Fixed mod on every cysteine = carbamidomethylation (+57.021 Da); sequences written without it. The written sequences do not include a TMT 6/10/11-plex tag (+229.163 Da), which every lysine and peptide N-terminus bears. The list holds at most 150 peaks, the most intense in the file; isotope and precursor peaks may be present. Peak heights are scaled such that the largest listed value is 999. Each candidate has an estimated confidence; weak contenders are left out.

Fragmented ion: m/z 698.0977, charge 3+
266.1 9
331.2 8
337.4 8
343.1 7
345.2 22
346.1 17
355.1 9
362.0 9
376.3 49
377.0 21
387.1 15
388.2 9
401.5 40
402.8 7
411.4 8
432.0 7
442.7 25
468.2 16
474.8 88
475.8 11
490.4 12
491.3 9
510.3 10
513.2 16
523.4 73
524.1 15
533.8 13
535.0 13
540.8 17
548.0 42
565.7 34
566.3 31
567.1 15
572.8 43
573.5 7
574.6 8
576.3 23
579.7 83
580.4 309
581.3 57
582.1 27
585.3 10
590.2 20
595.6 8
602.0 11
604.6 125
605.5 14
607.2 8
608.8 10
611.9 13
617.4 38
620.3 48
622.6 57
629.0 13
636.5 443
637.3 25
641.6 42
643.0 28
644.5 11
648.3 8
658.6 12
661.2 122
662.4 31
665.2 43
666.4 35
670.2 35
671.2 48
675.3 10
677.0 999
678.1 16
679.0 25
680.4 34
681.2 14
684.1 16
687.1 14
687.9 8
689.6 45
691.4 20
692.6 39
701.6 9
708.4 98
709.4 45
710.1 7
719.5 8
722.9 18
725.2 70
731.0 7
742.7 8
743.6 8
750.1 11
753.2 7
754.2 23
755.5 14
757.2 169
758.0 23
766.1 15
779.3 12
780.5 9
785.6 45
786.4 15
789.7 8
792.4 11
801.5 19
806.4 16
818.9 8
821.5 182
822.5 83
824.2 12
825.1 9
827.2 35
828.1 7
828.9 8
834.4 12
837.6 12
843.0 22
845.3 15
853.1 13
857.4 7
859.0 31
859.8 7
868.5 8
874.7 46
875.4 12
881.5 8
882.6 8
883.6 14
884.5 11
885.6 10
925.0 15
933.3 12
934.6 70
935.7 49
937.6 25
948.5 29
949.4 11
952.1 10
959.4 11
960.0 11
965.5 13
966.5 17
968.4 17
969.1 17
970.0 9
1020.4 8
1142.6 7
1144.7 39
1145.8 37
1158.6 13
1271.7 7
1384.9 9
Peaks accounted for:
m/z 345.2: b1
m/z 376.3: y1
m/z 474.8: b4++
m/z 523.4: y2
m/z 572.8: y8++
m/z 579.7: b6++
m/z 580.4: y3
m/z 581.3: y3 13C
m/z 636.5: b7++
m/z 708.4: y4
m/z 709.4: y4 13C
m/z 757.2: b9++
m/z 785.6: b10++
m/z 821.5: y5
m/z 822.5: y5 13C
m/z 859.0: b11++
m/z 874.7: y11++
m/z 934.6: y6
m/z 935.7: y6 13C
m/z 948.5: b4
m/z 949.4: b4 13C
m/z 1144.7: y8
Best match: DKVM(ox)PLIIQGFK (firm)
PTMs: oxidation on M4; Molecular formula: C89[13C]12H169N18[15N]3O23S; Error: -1.0 ppm; Matched intensity: 38%; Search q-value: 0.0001; Observed mass: 2091.271 Da; Order not fixed by the main ion series: K2-M4, P5-L6

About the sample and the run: The biological source of the sample is Homo sapiens. The sample: fraction: 5. Digested with trypsin. Tandem mass spectra were obtained on Orbitrap Fusion Lumos by means of CID fragmentation. Fragment m/z values are accurate only to about 0.5.